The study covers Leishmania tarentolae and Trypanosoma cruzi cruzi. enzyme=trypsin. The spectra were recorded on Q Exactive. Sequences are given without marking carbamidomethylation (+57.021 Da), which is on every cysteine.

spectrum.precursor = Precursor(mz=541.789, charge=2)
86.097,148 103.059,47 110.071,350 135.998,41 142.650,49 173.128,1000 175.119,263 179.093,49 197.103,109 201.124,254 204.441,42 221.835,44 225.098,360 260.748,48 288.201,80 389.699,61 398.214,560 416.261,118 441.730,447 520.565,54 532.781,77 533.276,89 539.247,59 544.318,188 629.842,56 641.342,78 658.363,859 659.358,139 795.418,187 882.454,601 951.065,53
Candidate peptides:
  SLSHNQQLR, high
Mods: none
Chemical formula: C44H75N17O15
Calculated mass: 1081.5629 Da
Cleavages seen: 7 of 8
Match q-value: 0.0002
Marked peaks:
86.097,148(immonium L/I) 103.059,47(none) 110.071,350(immonium H) 135.998,41(none) 142.650,49(none) 173.128,1000(a2) 175.119,263(y1) 179.093,49(none) 197.103,109(internal SH-28) 201.124,254(b2) 204.441,42(none) 221.835,44(none) 225.098,360(internal SH) 260.748,48(none) 288.201,80(y2) 389.699,61(y6-17(2+)) 398.214,560(y6(2+)) 416.261,118(y3) 441.730,447(y7(2+)) 520.565,54(none) 532.781,77(precursor-18(2+)) 533.276,89(precursor-17(2+)) 539.247,59(none) 544.318,188(y4) 629.842,56(none) 641.342,78(y5-17) 658.363,859(y5) 659.358,139(none) 795.418,187(y6) 882.454,601(y7) 951.065,53(none)